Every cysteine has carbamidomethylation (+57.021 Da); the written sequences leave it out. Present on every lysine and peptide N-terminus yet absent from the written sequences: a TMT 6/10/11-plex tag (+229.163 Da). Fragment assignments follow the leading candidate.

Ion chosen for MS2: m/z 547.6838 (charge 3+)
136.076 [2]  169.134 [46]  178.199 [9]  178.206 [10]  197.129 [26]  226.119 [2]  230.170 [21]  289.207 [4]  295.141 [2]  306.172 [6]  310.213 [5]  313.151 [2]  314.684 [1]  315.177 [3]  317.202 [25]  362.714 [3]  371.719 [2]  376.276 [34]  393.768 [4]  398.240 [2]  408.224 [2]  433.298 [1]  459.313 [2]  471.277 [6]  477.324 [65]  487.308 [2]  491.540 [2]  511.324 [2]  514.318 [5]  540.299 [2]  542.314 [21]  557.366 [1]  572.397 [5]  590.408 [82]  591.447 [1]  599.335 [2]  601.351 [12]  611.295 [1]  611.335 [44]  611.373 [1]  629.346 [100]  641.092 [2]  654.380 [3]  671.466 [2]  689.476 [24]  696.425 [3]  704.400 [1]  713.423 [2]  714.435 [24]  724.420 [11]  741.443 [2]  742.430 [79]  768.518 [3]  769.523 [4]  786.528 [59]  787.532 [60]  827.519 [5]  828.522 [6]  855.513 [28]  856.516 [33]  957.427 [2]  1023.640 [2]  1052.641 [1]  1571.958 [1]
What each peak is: 376.276 = y(1) +K; 477.324 = y(2) +T; 590.408 = y(3) +L; 689.476 = y(4) +V; 786.528 = y(5) +P; 393.768 = y(5)++; 317.202 = b(1) +S; 471.277 = b(3) +PG; 542.314 = b(4) +A; 629.346 = b(5) +S; 742.430 = b(6) +L; 855.513 = b(7) +L; 459.313 = y(2)-H2O; 572.397 = y(3)-H2O; 671.466 = y(4)-H2O; 768.518 = y(5)-H2O; 611.335 = b(5)-H2O; 724.420 = b(6)-H2O; 289.207 = a(1); 514.318 = a(4); 601.351 = a(5); 714.435 = a(6); 827.519 = a(7); 169.134 = PV-CO internal; 197.129 = PV internal; 226.119 = PGA internal; 310.213 = LPV internal; 313.151 = PGAS internal; 230.170 = tag ion; 787.532 = y(5) iso1
ID: SPGASLLPVLTK
Confidence: 0.99
PTMs: only the fixed ones
Formula: C70[13C]8H135N15[15N]2O20
Precursor error: +1.1 ppm
Matched intensity: 87%
Bonds covered: 10 of 11
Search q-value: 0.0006
From protein: Triokinase/FMN cyclase (Tkfc, Q8VC30)
Position in protein: 511-522
Observed mass: 1640.030 Da

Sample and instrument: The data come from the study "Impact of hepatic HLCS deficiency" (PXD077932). The sample under study is from Mus musculus. The sample: run type: fraction series; material: liver; genotype: Hlcs floxed; time: 24 h fasted; tmt mix: eGFP-injected control and iCre-injected Hlcs liver knockout; fraction: 12. Proteolysis: trypsin. Precursors were fragmented using HCD; instrument: Orbitrap Fusion Lumos.